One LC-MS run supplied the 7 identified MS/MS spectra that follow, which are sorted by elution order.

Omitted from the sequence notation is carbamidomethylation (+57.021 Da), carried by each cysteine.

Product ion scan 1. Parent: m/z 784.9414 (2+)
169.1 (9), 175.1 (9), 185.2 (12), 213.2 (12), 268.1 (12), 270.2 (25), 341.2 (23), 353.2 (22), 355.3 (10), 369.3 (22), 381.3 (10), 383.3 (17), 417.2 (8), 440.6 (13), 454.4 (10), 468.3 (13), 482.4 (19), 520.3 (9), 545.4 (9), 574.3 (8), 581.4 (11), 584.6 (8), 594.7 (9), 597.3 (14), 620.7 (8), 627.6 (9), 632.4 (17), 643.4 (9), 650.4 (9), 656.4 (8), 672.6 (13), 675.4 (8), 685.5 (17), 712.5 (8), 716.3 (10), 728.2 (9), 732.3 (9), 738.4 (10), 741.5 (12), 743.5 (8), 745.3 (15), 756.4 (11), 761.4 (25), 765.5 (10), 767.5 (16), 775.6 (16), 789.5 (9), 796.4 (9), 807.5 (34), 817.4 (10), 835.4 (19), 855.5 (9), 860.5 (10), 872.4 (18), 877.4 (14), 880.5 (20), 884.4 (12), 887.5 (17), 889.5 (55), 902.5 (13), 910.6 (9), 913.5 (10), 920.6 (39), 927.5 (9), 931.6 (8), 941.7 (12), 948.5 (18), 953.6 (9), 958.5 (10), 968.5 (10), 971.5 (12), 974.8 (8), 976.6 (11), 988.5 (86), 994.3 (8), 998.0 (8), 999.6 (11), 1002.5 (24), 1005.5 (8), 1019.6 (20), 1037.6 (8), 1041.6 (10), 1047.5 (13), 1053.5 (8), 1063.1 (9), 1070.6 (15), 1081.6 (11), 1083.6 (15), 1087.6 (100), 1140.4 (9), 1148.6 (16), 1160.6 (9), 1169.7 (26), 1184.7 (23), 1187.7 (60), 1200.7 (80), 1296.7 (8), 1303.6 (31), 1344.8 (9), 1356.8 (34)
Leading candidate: VLGVIVVQESQNQR - 99%
Labelled peaks: 1087.6 [y9]; 988.5 [y8]; 1200.7 [y10]; 889.5 [y7]; 920.6 [b9-NH3]; 1356.8 [y12]; 761.4 [y6]; 270.2 [b3]; 369.3 [b4]; 482.4 [b5]; 872.4 [y7-NH3]; 632.4 [y5]; 971.5 [y8-NH3]; 213.2 [b2]; 185.2 [a2]; 581.4 [b6]; 454.4 [a5]; 650.4 [y11++]; 545.4 [y4]; 175.1 [y1]; 417.2 [y3]

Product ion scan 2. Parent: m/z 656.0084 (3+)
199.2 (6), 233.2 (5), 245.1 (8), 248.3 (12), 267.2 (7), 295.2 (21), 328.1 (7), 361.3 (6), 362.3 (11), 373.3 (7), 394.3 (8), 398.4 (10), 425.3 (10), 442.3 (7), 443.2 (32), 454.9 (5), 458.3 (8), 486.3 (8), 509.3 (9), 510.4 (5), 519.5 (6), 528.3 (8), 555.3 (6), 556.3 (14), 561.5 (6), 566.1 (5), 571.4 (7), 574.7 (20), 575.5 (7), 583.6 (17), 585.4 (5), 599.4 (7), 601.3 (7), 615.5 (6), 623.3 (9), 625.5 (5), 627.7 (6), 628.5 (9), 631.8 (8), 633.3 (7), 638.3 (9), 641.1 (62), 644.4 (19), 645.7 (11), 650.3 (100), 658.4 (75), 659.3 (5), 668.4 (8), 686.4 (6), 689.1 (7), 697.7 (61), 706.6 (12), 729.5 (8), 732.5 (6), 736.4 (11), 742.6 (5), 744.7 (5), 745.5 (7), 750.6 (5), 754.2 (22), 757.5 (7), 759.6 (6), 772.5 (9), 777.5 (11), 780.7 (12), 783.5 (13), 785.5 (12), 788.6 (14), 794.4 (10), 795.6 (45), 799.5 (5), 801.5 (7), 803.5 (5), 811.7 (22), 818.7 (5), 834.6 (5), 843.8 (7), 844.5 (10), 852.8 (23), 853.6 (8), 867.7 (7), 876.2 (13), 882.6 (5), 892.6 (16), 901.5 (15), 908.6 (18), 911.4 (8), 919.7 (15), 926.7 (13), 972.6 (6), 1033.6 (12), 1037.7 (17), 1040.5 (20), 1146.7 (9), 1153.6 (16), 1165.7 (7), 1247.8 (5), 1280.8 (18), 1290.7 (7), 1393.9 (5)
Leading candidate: QSEDLLDQEIHPTVITK - 99%
Labelled peaks: 650.3 [p-H2O+++]; 658.4 [y6]; 641.1 [y11++]; 697.7 [y12++]; 795.6 [y7]; 443.2 [b4-NH3]; 754.2 [y13++ or b13++]; 811.7 [y14++]; 1040.5 [b9-H2O]; 908.6 [y8]; 1280.8 [y11]; 583.6 [y10++]; 1037.7 [y9]; 1153.6 [b10-H2O]; 901.5 [b16-H2O++ or a8]; 919.7 [y16++]; 556.3 [b5-NH3]; 783.5 [b7-H2O]; 876.2 [y15++]; 248.3 [y2]; 777.5 [y7-H2O]; 398.4 [y7++]; 668.4 [b6-H2O]; 1165.7 [y10]; 801.5 [b7]; 328.1 [b3-NH3]; 1290.7 [b11-H2O]; 686.4 [b6]; 361.3 [y3]; 561.5 [y5]; 555.3 [b5-H2O]; 519.5 [y9++]; 199.2 [b2-NH3]; 1393.9 [y12]; 659.3 [y6 isotope]; 454.9 [y8++]; 803.5 [b14++]

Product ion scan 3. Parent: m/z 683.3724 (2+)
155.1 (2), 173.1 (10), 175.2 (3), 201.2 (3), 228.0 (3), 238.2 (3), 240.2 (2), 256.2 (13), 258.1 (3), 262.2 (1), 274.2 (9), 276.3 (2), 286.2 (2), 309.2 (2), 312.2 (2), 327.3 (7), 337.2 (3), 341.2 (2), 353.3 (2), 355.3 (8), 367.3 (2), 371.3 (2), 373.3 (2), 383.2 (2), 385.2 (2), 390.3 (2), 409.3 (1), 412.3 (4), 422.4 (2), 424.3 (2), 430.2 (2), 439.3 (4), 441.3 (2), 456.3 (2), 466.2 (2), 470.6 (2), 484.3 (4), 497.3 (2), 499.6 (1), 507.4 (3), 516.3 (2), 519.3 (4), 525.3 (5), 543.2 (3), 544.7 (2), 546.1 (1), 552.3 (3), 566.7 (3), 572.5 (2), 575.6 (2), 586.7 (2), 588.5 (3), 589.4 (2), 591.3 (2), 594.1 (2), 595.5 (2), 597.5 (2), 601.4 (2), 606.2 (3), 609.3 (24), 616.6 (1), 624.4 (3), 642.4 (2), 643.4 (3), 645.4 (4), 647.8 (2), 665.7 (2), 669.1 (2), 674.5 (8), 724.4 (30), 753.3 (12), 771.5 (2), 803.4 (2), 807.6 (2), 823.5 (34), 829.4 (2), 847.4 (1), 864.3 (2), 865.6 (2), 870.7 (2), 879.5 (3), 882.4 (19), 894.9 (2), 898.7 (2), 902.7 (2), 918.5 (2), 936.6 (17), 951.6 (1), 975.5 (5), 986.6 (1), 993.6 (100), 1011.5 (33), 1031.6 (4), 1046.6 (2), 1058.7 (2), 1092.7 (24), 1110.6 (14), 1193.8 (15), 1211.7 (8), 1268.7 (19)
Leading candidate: TATVGLVDGIYTR - 99%
Labelled peaks: 993.6 [y9]; 823.5 [y7]; 724.4 [y6]; 1092.7 [y10]; 609.3 [y5]; 936.6 [y8]; 1193.8 [y11]; 256.2 [b3-H2O]; 173.1 [b2]; 274.2 [b3]; 674.5 [p-H2O++]; 355.3 [b4-H2O]; 525.3 [b6-H2O]; 975.5 [y9-H2O]; 439.3 [y3]; 258.1 [y2-H2O]; 175.2 [y1]; 624.4 [b7-H2O]; 552.3 [y4]; 276.3 [y2]; 430.2 [b5]

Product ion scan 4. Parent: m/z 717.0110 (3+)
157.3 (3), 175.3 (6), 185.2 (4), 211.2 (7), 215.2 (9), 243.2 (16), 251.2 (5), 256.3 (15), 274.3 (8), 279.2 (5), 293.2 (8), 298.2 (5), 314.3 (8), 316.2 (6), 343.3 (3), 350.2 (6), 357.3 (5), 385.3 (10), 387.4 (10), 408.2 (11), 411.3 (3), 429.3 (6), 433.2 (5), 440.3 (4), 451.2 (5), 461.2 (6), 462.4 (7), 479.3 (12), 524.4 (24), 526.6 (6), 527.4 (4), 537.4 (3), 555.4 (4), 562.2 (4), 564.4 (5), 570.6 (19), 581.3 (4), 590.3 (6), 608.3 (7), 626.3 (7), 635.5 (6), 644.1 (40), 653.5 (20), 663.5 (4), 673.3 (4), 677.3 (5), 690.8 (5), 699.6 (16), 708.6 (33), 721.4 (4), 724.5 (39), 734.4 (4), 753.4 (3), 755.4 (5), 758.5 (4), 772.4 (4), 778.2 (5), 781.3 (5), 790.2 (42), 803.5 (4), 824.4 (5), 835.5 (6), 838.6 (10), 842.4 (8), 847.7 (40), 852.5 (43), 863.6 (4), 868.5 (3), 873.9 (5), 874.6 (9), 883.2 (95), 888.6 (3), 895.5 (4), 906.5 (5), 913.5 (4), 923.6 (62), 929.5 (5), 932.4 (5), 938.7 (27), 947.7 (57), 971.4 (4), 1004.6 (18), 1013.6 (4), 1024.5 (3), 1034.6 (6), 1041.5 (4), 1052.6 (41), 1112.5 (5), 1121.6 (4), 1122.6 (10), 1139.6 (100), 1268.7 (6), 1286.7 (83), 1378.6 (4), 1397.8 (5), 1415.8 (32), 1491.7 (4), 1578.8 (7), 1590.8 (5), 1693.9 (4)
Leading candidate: AALEADYEFSEAQAEHIVR - 99%
Labelled peaks: 1139.6 [y10]; 883.2 [y15++]; 1286.7 [y11]; 923.6 [y8]; 947.7 [y16++]; 852.5 [y7]; 790.2 [y13++]; 1052.6 [y9]; 847.7 [y14++]; 644.1 [y11++]; 724.5 [y6]; 708.6 [y12++]; 1415.8 [y12]; 938.7 [b17++ or y16-H2O++]; 524.4 [y4]; 653.5 [y5]; 570.6 [y10++]; 699.6 [y12-H2O++]; 256.3 [b3]; 838.6 [y14-H2O++]; 387.4 [y3]; 1122.6 [y10-NH3]; 385.3 [b4]; 274.3 [y2]; 1578.8 [y13]; 462.4 [y8++]; 175.3 [y1]; 1034.6 [y9-H2O]; 1268.7 [y11-H2O]; 929.5 [b17-H2O++]; 357.3 [a4]; 906.5 [y8-NH3]; 1693.9 [y14]; 734.4 [b7]; 1121.6 [y10-H2O]

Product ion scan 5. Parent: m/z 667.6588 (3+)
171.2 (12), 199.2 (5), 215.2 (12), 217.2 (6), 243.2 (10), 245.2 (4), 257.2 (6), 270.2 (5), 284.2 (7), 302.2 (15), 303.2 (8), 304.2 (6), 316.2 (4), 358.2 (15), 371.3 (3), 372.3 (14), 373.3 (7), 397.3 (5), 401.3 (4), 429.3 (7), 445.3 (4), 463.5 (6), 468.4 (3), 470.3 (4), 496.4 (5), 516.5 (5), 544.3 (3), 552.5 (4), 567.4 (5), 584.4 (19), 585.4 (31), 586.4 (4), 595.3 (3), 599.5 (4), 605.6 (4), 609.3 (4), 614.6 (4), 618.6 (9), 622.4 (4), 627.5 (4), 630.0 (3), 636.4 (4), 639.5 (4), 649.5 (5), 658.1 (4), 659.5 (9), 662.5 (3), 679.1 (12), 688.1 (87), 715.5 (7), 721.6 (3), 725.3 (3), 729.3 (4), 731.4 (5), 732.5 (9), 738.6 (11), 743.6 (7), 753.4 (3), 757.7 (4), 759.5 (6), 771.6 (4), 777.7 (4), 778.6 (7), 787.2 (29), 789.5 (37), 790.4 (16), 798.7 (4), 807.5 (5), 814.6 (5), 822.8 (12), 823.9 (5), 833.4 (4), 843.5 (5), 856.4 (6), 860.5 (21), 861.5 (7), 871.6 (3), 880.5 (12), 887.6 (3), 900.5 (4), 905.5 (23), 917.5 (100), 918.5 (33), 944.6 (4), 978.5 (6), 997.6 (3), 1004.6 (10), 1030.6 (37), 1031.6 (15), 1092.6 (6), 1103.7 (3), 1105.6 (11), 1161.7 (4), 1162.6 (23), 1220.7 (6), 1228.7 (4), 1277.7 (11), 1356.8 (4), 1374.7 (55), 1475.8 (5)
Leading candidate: IEDAPTPGDTVDMYVLHK - 99%
Labelled peaks: 688.1 [y12++]; 1374.7 [y12]; 787.2 [y14++]; 905.5 [y7]; 790.4 [y6]; 358.2 [b3]; 822.8 [y15++]; 215.2 [a2]; 738.6 [y13++]; 1105.6 [y9]; 1277.7 [y11]; 243.2 [b2]; 1004.6 [y8]; 659.5 [y5]; 429.3 [b4]; 284.2 [y2]; 1220.7 [y10]; 1475.8 [y13]; 496.4 [y4]; 397.3 [y3]; 199.2 [y3++]; 1356.8 [y12-H2O]; 627.5 [b6]; 609.3 [b6-H2O]; 639.5 [y11++]; 944.6 [y17++]; 997.6 [b10]; 887.6 [y7-H2O]

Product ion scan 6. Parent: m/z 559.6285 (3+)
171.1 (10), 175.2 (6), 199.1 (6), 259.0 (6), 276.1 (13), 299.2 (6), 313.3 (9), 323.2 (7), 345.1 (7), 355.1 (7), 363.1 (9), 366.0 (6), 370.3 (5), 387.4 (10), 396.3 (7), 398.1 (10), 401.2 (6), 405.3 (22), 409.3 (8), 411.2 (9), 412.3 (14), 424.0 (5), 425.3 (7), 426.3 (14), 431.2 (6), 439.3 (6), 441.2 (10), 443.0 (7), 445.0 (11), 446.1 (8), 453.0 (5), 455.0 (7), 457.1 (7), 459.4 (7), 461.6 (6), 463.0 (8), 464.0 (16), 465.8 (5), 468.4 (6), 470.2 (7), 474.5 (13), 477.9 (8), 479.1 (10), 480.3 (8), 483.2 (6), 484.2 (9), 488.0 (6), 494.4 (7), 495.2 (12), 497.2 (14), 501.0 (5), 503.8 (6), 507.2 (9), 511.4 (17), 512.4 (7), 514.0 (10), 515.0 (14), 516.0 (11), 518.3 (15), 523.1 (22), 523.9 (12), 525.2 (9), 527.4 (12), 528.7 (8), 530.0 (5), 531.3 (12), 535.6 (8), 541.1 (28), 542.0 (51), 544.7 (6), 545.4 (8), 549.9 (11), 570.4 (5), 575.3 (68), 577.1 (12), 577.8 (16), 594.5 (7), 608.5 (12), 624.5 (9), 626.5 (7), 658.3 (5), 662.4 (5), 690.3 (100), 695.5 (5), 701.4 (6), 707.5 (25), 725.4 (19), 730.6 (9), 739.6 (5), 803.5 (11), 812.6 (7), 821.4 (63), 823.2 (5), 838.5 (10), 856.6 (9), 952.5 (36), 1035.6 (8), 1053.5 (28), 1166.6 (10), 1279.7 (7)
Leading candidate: VVAQLLTMMDGLETR - 99%
Labelled peaks: 690.3 [y6]; 575.3 [y5]; 821.4 [y7]; 952.5 [y8]; 1053.5 [y9]; 707.5 [b7-H2O]; 405.3 [y3]; 725.4 [b7]; 511.4 [b5]; 518.3 [y4]; 276.1 [y2]; 527.4 [y9++]; 171.1 [a2]; 398.1 [b4]; 1166.6 [y10]; 838.5 [b8-H2O]; 363.1 [b7++]; 411.2 [y7++]; 624.5 [b6]; 856.6 [b8]; 1279.7 [y11]; 512.4 [b5 isotope]; 199.1 [b2]; 701.4 [b13++]; 175.2 [y1]; 370.3 [a4]

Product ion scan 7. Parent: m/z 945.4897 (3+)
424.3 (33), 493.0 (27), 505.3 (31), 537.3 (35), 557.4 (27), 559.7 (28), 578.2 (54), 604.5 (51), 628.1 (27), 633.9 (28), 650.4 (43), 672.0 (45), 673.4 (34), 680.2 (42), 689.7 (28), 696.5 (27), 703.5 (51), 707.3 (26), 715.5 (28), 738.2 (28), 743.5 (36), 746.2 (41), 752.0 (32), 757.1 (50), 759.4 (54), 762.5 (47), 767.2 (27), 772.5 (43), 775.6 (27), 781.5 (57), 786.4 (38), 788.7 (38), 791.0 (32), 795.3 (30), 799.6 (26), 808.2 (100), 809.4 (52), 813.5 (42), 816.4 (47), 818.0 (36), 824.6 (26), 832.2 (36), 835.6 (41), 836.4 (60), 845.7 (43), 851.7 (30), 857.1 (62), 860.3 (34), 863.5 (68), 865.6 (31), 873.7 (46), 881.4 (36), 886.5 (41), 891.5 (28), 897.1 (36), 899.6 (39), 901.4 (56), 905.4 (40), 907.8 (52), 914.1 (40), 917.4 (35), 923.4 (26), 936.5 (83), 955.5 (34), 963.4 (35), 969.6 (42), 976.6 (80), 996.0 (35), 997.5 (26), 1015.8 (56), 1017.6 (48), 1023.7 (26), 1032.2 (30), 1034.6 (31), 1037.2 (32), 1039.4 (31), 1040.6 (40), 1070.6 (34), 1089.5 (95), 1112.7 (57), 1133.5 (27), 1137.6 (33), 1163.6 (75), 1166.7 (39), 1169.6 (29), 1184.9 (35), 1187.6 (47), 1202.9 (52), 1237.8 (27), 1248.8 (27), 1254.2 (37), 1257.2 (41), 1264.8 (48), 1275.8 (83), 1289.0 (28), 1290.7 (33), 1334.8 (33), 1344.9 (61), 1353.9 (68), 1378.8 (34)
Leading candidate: TANGDYRGTPQESIAALLITLATSNEK - 99%
Labelled peaks: 1089.5 [y10]; 936.5 [b9]; 976.6 [y9]; 863.5 [y8]; 1344.9 [b26++ or y13]; 781.5 [b15++]; 578.2 [y5]; 1202.9 [y11]; 762.5 [y7]; 873.7 [b17++]; 746.2 [b14++]; 1290.7 [b12]; 1037.2 [b20++]; 689.7 [b13++]

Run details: The sample: run type: fraction series; organism: Candidatus Nanohaloarchaeum antarcticus with Halorubrum lacusprofundi (enrichment co-culture); material: cells (whole cell protein extract); extract: SDS-PAGE gel slice, in-gel trypsin digest; fraction: gel slice 95-175 kDa. enzyme=trypsin. For these measurements the instrument was Orbitrap Fusion Lumos. Low-resolution MS/MS; allow 0.5 m/z on fragment masses.